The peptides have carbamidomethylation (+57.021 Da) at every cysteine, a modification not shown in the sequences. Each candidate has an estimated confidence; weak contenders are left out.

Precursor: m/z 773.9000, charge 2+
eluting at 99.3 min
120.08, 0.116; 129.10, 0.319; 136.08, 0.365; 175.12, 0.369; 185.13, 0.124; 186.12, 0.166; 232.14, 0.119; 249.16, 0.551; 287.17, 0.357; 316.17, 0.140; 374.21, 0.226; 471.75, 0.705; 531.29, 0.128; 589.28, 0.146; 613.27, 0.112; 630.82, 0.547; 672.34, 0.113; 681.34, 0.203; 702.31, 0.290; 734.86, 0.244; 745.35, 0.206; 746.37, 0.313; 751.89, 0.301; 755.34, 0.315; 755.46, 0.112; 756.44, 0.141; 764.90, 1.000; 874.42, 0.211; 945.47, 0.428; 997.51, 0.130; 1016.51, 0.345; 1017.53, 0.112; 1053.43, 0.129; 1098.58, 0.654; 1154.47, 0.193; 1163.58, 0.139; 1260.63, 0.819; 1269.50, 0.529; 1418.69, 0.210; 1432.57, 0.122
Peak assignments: none made
Matches: no reliable match
Neutral mass: 1545.785 Da

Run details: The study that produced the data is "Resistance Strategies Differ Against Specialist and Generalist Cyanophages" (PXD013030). Sample conditions: organism: Synechococcus; treatment: cyanophage infection. Digestion: trypsin. The instrument was Q Exactive, and the fragmentation method was HCD.